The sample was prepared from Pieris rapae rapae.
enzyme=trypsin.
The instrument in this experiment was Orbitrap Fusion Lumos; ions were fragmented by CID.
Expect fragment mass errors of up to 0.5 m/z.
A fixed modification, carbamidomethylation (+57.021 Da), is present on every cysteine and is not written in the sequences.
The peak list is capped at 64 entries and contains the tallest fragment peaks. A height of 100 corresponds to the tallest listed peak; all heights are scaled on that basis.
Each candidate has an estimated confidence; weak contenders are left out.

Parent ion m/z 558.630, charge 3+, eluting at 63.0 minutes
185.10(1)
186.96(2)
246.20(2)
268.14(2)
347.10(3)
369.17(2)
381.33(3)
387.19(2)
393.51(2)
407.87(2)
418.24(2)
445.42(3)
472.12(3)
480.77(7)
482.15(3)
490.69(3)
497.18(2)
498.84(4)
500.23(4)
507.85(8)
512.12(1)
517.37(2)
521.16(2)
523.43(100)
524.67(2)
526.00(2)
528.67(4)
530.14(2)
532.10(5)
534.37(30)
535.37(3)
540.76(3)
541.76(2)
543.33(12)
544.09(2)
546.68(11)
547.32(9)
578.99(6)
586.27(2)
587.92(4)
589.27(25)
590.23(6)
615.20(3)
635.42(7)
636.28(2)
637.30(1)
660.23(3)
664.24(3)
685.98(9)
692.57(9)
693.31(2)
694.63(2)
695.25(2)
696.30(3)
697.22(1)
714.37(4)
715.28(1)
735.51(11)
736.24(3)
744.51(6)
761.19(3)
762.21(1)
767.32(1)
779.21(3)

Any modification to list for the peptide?
Modifications to report: none.

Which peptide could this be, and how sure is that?
1) VSVTLDVAQTAGNATAR, 99%

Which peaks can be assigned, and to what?
347.10 [y(3)], 418.24 [y(4)], 589.27 [y(6)], 660.23 [y(7)], 480.77 [y(10)^2], 744.51 [y(15)^2], 500.23 [b(5)], 615.20 [b(6)], 714.37 [b(7)], 543.33 [b(11)^2], 664.24 [b(14)^2], 685.98 [y(14)-H2O^2], 735.51 [y(15)-H2O^2], 696.30 [b(7)-H2O], 534.37 [b(11)-H2O^2], 590.23 [y(6) M+1], 697.22 [b(7)-H2O M+1], 715.28 [b(7) M+1]